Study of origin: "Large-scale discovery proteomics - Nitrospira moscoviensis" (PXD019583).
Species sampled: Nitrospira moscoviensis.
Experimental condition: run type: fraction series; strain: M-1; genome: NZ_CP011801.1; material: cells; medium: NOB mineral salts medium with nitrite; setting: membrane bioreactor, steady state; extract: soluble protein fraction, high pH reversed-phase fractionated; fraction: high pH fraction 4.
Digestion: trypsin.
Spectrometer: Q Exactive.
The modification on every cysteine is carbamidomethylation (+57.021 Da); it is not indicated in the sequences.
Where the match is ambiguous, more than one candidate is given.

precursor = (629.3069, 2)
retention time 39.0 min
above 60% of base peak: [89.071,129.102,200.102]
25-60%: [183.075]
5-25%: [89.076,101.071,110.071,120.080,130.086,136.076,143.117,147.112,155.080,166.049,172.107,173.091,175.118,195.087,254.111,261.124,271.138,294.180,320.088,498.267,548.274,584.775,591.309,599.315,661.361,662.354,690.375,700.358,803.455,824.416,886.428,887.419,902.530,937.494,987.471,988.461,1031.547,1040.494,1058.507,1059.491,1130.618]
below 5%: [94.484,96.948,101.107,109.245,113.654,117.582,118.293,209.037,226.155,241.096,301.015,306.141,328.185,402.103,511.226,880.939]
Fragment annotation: 147.11 -> y1, 294.18 -> y2, 498.27 -> y4, 599.32 -> y5, 700.36 -> y6, 886.43 -> y8, 987.47 -> y9, 1058.51 -> y10, 200.10 -> b2, 271.14 -> b3, 129.10 -> y1-H2O, 130.09 -> y1-NH3, 1040.49 -> y10-H2O, 183.08 -> b2-NH3, 254.11 -> b3-NH3, 172.11 -> a2, 155.08 -> int(AT-H2O), 173.09 -> int(AT), 306.14 -> int(TGF), 101.07 -> Q immonium, 101.11 -> K immonium, 120.08 -> F immonium
Candidate: AQATGETTGFFK
Confidence: very high, 99%
Calculated monoisotopic mass: 1256.6037 Da | Mass error: -3.6 ppm | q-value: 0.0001 | Protein: Dihydrolipoyl dehydrogenase (lpd, A0A0K2GBB3) | Residues: 391-402 | Observed mass: 1256.599 Da | Residues the ladder does not order: A1-Q2, G5-E6, G9-F10